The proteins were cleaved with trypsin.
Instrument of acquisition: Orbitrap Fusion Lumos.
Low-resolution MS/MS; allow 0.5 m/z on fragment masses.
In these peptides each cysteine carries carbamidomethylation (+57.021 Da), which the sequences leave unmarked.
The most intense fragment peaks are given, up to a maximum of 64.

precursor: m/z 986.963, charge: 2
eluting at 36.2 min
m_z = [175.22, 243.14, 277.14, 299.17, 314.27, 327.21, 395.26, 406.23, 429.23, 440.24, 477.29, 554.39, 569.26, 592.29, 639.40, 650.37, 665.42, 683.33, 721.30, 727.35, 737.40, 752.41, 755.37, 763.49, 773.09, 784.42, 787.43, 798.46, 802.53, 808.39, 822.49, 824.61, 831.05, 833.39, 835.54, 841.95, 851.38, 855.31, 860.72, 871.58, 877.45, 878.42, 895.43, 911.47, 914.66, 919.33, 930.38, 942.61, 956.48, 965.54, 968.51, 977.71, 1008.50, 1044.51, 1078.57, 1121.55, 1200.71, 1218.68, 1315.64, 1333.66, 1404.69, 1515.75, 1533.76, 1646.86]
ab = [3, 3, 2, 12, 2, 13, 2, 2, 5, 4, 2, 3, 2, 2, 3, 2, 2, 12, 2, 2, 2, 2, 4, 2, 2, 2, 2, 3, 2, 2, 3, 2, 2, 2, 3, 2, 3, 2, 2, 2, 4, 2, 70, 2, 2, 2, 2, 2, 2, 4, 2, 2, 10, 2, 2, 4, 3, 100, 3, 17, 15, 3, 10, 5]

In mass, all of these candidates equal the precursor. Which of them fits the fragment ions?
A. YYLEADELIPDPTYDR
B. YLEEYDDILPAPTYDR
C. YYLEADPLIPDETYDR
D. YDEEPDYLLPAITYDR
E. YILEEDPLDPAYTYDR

Choose C, YYLEADPLIPDETYDR. The b and y ions that match come to 11 for A, 5 for B, 18 for C, 3 for D and 6 for E.

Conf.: very high
Ions assigned:
- 175.22: y1
- 554.39: y4
- 683.33: y5
- 798.46: y6
- 895.43: y7
- 1008.50: y8
- 1121.55: y9
- 1218.68: y10
- 1333.66: y11
- 1404.69: y12
- 1533.76: y13
- 1646.86: y14
- 327.21: b2
- 440.24: b3
- 569.26: b4
- 755.37: b6
- 965.54: b8
- 1078.57: b9
- 665.42: y5-H2O
- 877.45: y7-H2O
- 1200.71: y10-H2O
- 1315.64: y11-H2O
- 1515.75: y13-H2O
- 737.40: b6-H2O
- 299.17: a2